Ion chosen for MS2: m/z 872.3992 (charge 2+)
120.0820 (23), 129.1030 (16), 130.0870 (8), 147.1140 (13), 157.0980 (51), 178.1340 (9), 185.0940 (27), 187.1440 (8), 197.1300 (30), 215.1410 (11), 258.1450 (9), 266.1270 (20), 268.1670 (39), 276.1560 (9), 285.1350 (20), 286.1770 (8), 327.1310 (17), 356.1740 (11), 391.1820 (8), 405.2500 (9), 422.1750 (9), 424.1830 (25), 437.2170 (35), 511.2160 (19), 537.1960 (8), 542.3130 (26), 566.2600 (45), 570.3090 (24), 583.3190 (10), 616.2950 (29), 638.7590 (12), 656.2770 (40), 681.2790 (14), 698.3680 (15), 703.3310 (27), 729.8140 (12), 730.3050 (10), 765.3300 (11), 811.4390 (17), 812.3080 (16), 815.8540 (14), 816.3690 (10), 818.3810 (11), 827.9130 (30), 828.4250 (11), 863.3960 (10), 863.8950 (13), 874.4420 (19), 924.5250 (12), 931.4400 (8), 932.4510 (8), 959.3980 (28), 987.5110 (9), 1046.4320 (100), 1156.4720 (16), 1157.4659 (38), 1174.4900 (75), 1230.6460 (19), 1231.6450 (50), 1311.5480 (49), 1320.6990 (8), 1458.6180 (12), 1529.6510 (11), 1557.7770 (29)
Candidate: LTAFHQSFMDEFRD, probability 99%
Mods: none
Matched intensity: 57%
Neutral mass: 1742.784 Da
Residues whose order the peaks leave open: F8-M9, F12-D14
Assignments:
437.2170	y3
566.2600	y4
681.2790	y5
959.3980	y7
1046.4320	y8
1174.4900	y9
1311.5480	y10
656.2770	y10²⁺
1458.6180	y11
729.8140	y11²⁺
1529.6510	y12
765.3300	y12²⁺
815.8540	y13²⁺
215.1410	b2
286.1770	b3
570.3090	b5
698.3680	b6
1156.4720	y9-H2O
1157.4659	y9-NH3
197.1300	b2-H2O
268.1670	b3-H2O
187.1440	a2
542.3130	a5
863.3960	p-H2O²⁺
863.8950	p-NH3²⁺
266.1270	internal HQ
285.1350	internal FH
356.1740	internal AFH
120.0820	imm. F

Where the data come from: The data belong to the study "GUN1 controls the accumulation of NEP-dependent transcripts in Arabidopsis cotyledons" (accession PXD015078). The sample was taken from Arabidopsis thaliana. Sample conditions: strain: Col-0; genotype: wild type; material: seedlings (cotyledons); treatment: lincomycin; time: 6 days after sowing; extract: soluble protein fraction. The proteins had been digested by trypsin. Acquisition instrument: Q Exactive.